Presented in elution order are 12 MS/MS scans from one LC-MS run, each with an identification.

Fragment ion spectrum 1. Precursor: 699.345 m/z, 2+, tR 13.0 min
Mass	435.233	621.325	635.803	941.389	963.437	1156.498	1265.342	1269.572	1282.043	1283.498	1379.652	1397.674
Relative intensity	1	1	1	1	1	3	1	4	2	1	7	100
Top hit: KLGASFEDDC[Carbamidomethyl]KK [90%]
Monoisotopic mass: 1396.6657 Da | From protein: Elicitin (P43SY_003511, A0AAD5LSZ2) | Protein positions: 97-108 | Residues whose order the peaks leave open: G3-S5, F6-D9, C10-K12
Fragment matches:
435.233	y3
941.389	y7
963.437	b9
1156.498	y10
1269.572	y11
1397.674	prec

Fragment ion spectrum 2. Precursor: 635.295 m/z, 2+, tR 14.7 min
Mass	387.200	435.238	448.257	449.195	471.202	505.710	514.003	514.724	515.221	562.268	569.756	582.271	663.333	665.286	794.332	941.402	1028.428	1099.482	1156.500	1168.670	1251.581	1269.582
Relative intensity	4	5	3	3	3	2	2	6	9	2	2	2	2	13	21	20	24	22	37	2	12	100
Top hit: LGASFEDDC[Carbamidomethyl]KK [99%]
Monoisotopic mass: 1268.5707 Da | From protein: Elicitin (P43SY_003511, A0AAD5LSZ2) | Protein positions: 98-108 | Residues whose order the peaks leave open: C9-K11
Fragment matches:
435.238	y3
471.202	y7(2+)
505.710	y8-H2O(2+)
514.724	y8(2+)
569.756	y10-H2O(2+)
665.286	y5
794.332	y6
941.402	y7
1028.428	y8
1099.482	y9
1156.500	y10
1269.582	prec

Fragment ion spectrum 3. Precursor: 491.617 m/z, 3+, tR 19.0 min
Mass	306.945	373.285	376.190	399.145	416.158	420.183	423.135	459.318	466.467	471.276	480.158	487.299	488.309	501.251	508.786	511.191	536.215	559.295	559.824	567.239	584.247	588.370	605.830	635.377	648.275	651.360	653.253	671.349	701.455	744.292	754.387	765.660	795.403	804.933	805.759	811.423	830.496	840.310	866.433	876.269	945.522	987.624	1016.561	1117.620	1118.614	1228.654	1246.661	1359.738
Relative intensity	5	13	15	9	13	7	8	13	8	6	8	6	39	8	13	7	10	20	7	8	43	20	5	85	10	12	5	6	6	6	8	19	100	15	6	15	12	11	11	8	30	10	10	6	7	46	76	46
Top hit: IIETADELEALKK [99%]
Monoisotopic mass: 1471.8134 Da | From protein: Protein disulfide-isomerase (P43SY_001307, A0AAD5QAS2) | Protein positions: 143-155 | Residues whose order the peaks leave open: E9-K13
Fragment matches:
508.786	y9(2+)
588.370	y5
701.455	y6
830.496	y7
945.522	y8
1016.561	y9
1117.620	y10
1118.614	y10 M+1
1228.654	y11-H2O
1246.661	y11
1359.738	y12

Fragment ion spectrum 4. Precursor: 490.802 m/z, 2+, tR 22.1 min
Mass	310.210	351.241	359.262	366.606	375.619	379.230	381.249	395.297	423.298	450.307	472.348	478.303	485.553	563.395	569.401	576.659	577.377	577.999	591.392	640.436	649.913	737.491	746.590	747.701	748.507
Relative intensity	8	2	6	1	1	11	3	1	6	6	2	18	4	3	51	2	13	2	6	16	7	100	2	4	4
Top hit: GWPAPIVIK [99%]
Monoisotopic mass: 979.5855 Da | From protein: 1,3-beta-glucanosyltransferase (P43SY_004664, A0AAD5M1V6) | Protein positions: 61-69 | Residues whose order the peaks leave open: G1-W2, V7-K9
Fragment matches:
310.210	int. PIV
359.262	y3
381.249	int. APIV
423.298	int. PIVI
472.348	y4
478.303	int. PAPIV
569.401	y5
640.436	y6
737.491	y7

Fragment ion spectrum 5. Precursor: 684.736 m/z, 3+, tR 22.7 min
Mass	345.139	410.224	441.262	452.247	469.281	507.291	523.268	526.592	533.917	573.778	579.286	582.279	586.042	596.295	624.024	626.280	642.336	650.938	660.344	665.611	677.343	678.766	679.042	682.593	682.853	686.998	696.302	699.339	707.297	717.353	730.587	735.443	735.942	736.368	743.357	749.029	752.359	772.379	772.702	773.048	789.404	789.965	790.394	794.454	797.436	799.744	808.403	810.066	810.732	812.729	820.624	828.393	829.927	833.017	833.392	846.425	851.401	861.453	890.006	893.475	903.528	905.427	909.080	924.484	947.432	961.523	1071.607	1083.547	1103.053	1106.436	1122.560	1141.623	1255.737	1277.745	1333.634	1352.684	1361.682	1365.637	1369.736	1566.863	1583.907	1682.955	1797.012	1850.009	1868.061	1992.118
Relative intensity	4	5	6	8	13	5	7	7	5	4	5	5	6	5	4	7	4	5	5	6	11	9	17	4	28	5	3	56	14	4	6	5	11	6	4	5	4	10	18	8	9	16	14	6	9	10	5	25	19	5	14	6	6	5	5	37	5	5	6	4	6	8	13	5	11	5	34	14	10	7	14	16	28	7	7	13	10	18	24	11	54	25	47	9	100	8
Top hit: AIANVNTIIAPALIGKDETK [90%]
Monoisotopic mass: 2051.1627 Da | From protein: phosphopyruvate hydratase (P43SY_002025, A0AAD5Q813) | Protein positions: 64-83 | Residues whose order the peaks leave open: A1-I2, T7-I8, I9-A10, P11-A12, G15-K20
Fragment matches:
452.247	b5-NH3
469.281	b5
677.343	y6
679.042	prec-NH3(3+)
735.443	y14(2+)
797.436	b8
890.006	y17-H2O(2+)
903.528	y8
1071.607	y10
1255.737	y12
1566.863	y15-NH3
1583.907	y15
1682.955	y16
1797.012	y17
1850.009	y18-H2O
1868.061	y18

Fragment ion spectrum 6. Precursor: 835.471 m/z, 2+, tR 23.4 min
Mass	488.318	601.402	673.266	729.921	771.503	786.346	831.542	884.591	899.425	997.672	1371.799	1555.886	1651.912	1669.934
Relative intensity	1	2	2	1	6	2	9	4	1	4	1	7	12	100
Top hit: NPSDC[Carbamidomethyl]LLLGVLNVKK [90%]
Monoisotopic mass: 1668.9233 Da | From protein: Elicitin (P43SY_003512, A0AAD5L9D0) | Protein positions: 83-97 | Residues whose order the peaks leave open: D4-V10, N12-K15
Fragment matches:
488.318	y4
601.402	y5
729.921	y13(2+)
1371.799	y12
1555.886	y14
1669.934	prec

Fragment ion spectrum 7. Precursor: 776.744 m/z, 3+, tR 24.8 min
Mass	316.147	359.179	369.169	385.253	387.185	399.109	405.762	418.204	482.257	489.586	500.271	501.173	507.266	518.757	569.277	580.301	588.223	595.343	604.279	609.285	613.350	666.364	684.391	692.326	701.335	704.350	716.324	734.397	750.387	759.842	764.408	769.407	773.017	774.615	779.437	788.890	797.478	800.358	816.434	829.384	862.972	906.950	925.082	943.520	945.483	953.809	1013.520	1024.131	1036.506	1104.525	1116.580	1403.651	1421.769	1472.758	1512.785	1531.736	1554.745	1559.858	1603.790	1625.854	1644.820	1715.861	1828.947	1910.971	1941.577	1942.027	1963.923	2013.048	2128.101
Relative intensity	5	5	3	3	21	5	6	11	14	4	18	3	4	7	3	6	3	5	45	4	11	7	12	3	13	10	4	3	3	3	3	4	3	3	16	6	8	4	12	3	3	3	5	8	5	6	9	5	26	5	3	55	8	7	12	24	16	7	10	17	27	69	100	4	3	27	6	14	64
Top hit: TVDAILALKPSDC[Carbamidomethyl]QLVWGDAR [99%]
Monoisotopic mass: 2327.1944 Da | From protein: Elicitin (P43SY_005467, A0AAD5LJG3) | Protein positions: 82-102 | Residues whose order the peaks leave open: T1-V2, P10-D12, C13-Q14, G18-R21
Fragment matches:
316.147	b3
387.185	b4
418.204	y4
482.257	b5-H2O
500.271	b5
595.343	b6-H2O
604.279	y5
613.350	b6
684.391	b7
797.478	b8
816.434	y7
862.972	b16(2+)
1104.525	y9
1403.651	y12
1512.785	b14
1531.736	y13
1625.854	b15
1644.820	y14
1715.861	y15
1828.947	y16
1910.971	b17
1942.027	y17
2013.048	y18
2128.101	y19

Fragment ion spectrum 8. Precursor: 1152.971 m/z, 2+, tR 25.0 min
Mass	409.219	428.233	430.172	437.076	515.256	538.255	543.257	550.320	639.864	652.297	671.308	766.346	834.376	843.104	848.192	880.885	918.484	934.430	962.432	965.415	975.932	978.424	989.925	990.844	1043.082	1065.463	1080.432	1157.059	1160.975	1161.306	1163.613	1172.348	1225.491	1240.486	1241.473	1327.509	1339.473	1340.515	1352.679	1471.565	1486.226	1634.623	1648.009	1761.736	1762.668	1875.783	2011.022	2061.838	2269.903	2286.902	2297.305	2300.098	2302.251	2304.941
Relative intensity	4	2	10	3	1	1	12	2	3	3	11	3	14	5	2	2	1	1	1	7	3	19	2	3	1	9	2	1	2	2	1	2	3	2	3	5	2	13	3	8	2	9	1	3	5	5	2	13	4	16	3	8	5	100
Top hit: DQWLQYMDC[Carbamidomethyl]SPDNNEFSR [99%]
Monoisotopic mass: 2303.9212 Da | From protein: 1,3-beta-glucanosyltransferase (P43SY_004664, A0AAD5M1V6) | Protein positions: 258-275 | Residues whose order the peaks leave open: D1-Q2, P11-D12, F16-R18
Fragment matches:
409.219	y3
430.172	b3
538.255	y4
543.257	b4
652.297	y5
671.308	b5
766.346	y6
834.376	b6
965.415	b7
978.424	y8
1065.463	y9
1080.432	b8
1225.491	y10
1240.486	b9
1327.509	b10
1340.515	y11
1471.565	y12
1634.623	y13
1762.668	y14
1875.783	y15
2061.838	y16

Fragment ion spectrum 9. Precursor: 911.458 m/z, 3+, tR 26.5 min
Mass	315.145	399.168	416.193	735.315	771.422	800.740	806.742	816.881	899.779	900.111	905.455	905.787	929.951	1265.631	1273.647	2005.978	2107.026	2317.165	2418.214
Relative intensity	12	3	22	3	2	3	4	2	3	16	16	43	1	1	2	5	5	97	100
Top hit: WQTPLTFLAGNANPNKDVPETMC[Carbamidomethyl]K [90%]
Monoisotopic mass: 2731.3098 Da | From protein: Elicitin (P43SY_003271, A0AAD5LYQ5) | Protein positions: 42-65 | Residues whose order the peaks leave open: P4-L5, L8-K24
Fragment matches:
315.145	b2
399.168	b3-NH3
416.193	b3
806.742	y22(3+)
905.455	prec-H2O(3+)
905.787	prec-NH3(3+)
929.951	y17(2+)
1273.647	y23(2+)
2005.978	y18
2107.026	y19
2317.165	y21
2418.214	y22

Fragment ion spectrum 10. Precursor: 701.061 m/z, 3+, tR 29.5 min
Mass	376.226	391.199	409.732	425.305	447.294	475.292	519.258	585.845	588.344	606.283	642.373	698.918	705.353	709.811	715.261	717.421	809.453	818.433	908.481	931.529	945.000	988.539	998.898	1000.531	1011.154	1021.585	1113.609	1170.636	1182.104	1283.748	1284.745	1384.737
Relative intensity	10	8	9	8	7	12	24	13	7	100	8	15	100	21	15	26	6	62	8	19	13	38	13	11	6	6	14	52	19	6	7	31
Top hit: VLYVLEPDALGLLVSQSER [99%]
Monoisotopic mass: 2100.1467 Da | From protein: Glucanase (P43SY_000815, A0AAD5Q545) | Protein positions: 133-151 | Residues whose order the peaks leave open: V1-L2, L5-E6, P7-A9, S17-R19
Fragment matches:
376.226	b3
391.199	y3
447.294	a4
475.292	b4
519.258	y4
606.283	y5
705.353	y6
717.421	b6
818.433	y7
931.529	y8
945.000	y17(2+)
988.539	y9
1000.531	b9
1113.609	b10
1170.636	b11
1283.748	b12
1284.745	b12 M+1
1384.737	y13

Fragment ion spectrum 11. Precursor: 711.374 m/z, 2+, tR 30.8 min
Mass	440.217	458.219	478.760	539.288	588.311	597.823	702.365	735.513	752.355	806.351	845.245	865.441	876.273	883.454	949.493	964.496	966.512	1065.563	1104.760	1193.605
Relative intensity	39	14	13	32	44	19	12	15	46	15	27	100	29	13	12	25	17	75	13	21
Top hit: DIQTVIETFMPK [90%]
Monoisotopic mass: 1420.7272 Da | From protein: Serine protease family S33 (P43SY_011297, A0AAD5Q0W9) | Protein positions: 64-75 | Residues whose order the peaks leave open: D1-I2, E7-K12
Fragment matches:
458.219	b4
588.311	y10-H2O(2+)
702.365	prec-H2O(2+)
752.355	y6
865.441	y7
964.496	y8
1065.563	y9
1193.605	y10

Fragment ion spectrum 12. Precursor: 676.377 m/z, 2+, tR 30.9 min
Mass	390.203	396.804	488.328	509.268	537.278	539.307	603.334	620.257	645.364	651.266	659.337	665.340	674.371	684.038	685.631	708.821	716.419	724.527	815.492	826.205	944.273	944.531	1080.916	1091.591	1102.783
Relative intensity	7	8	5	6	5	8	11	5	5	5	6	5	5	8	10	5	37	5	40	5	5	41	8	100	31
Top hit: FLFEVLDEVLK [99%]
Monoisotopic mass: 1350.7435 Da | From protein: NADH:flavin oxidoreductase/NADH oxidase N-terminal domain-containing protein (Poli38472_007939, A0A8K1FMX7) | Protein positions: 216-226 | Residues whose order the peaks leave open: F1-L2, D7-K11
Fragment matches:
390.203	int. LFE
537.278	b4
603.334	y5
716.419	y6
815.492	y7
944.531	y8
1091.591	y9

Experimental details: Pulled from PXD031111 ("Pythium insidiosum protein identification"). Sample origin: Pythium sp. PV So7. Cell-free culture filtrate from Sabouraud dextrose broth cultures (7 days), concentrated, separated by SDS-PAGE, gel lanes cut and in-gel trypsin digested; nano-LC C18 (45 min gradient), micrOTOF-Q II data-dependent MS/MS; Mascot search against the Pi-S genome. Sample details: strain: Pi-S; material: cell-free culture filtrate; medium: Sabouraud dextrose broth; time: 7 days; treatment: 37 °C (body temperature). The proteins had been digested by trypsin. The spectra were recorded on Bruker Daltonics micrOTOF series.